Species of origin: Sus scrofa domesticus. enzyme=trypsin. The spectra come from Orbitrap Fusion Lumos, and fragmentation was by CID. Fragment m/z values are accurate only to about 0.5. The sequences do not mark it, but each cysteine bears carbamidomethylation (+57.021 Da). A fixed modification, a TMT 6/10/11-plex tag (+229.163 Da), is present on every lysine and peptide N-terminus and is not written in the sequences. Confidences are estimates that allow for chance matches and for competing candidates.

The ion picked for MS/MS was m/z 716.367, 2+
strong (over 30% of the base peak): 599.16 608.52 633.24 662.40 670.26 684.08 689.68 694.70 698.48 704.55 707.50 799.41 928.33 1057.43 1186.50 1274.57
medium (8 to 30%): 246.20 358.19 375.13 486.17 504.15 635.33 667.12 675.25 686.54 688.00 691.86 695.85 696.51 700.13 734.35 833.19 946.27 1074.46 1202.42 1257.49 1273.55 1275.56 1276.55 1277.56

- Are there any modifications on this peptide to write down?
  Modifications to report: none.

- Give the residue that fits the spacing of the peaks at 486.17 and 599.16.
  That is a gap of 112.99, so it matches leucine or isoleucine (L/I) (residue mass 113.08).

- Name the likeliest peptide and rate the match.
  QQLAEEEEAR (confidence 99%)

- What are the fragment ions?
  y2 246.20
y3 375.13
y4 504.15
y5 633.24
y7 833.19
y8 946.27
y9 1074.46
b1 358.19
b2 486.17
b3 599.16
b4 670.26
b5 799.41
b6 928.33
b7 1057.43
b8 1186.50
b9 1257.49
parent-H2O++ 707.50